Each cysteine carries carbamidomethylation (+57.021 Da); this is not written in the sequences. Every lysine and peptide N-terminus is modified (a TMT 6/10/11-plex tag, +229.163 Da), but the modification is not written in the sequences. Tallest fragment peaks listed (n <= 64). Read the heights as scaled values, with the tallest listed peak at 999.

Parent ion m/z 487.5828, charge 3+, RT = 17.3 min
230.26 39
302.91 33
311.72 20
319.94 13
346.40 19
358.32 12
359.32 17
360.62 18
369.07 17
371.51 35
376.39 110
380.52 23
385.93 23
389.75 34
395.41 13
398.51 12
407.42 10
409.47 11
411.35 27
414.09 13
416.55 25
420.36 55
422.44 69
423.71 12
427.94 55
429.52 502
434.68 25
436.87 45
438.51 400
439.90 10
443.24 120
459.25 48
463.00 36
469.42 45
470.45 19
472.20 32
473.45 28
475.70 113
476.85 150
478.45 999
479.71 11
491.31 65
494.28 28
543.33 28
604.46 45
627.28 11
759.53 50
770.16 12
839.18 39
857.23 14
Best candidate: SAS[Phospho]QSSLDK 0.55; or S[Phospho]ASQSSLDK 0.15; or SASQS[Phospho]SLDK 0.10
Taxon: Homo sapiens
Neutral mass: 1459.727 Da
Fragment assignments for the first candidate: 376.39 is y1 +K; 491.31 is y2 +D; 604.46 is y3 +L; 302.91 is y3²⁺; 389.75 is y5²⁺ +SS; 385.93 is b5²⁺; 429.52 is b6²⁺ +S; 543.33 is b8²⁺ +LD; 759.53 is b6-H3PO4; 420.36 is b6-H2O²⁺; 436.87 is b7-H3PO4²⁺; 476.85 is b7-H2O²⁺; 494.28 is b8-H3PO4²⁺

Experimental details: The sample comes from Homo sapiens. The study examines how short (3 h) amino acid withdrawal remodels the phosphoproteome of cytosolic and nuclear fractions of HEK293T cells. Fractionated samples from fed and starved cells were combined by TMT labelling, enriched for phosphopeptides and split into high-pH fractions. Proteins were subjected to digestion with trypsin. Fragment spectra were generated by CID and measured on Orbitrap Fusion Lumos. Expect fragment mass errors of up to 0.5 m/z.